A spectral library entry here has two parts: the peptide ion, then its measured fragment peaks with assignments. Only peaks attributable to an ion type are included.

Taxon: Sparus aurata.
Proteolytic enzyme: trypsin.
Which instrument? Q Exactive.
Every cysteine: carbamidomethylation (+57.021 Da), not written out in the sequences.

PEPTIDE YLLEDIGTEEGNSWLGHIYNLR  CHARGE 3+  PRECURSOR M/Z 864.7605
249.158 (100)(a2) 277.152 (80)(b2) 872.467 (74)(y7) 923.437 (38)(y16++) 985.552 (38)(y8) 358.158 (37)(internal LED) 565.305 (37)(y4) 678.389 (24)(y5) 815.446 (22)(y6) 243.132 (22)(internal LE)
201.122 (22)(internal DI-CO) 215.137 (21)(internal LE-CO) 1429.717 (19)(y12) 1171.629 (19)(y9) 1258.661 (18)(y10) 1037.497 (15)(y18++) 402.242 (15)(y3) 914.933 (14)(y16-NH3++) 979.982 (14)(y17++) 1102.016 (13)(y19++)
390.235 (13)(b3) 229.116 (13)(internal DI) 634.303 (13)(b5) 1158.558 (12)(y20++) 1558.763 (11)(y13) 715.364 (11)(y12++) 1093.508 (11)(y19-NH3++) 894.929 (10)(y15++) 227.173 (10)(internal LL) 914.435 (9)(y16-H2O++)
779.883 (9)(y13++) 199.179 (9)(internal LL-CO) 288.200 (9)(y2) 844.406 (8)(y14++) 245.075 (8)(internal ED) 471.241 (7)(internal LLED) 225.122 (7)(internal LE-H2O)
Confidence: 0.99

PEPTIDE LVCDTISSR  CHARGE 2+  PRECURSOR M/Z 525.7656
86.096 (100)(immonium L/I) 185.163 (56)(a2) 838.365 (41)(y7) 563.310 (18)(y5) 678.337 (18)(y6) 133.042 (14)(immonium C(cam)) 175.118 (13)(y1) 213.158 (13)(b2) 74.060 (10)(immonium T) 349.180 (9)(y3)
462.264 (6)(y4) 419.687 (5)(y7++) 88.039 (5)(immonium D) 377.109 (4)(internal CDT) 410.682 (4)(y7-H2O++) 937.433 (4)(y8)
Confidence: 0.99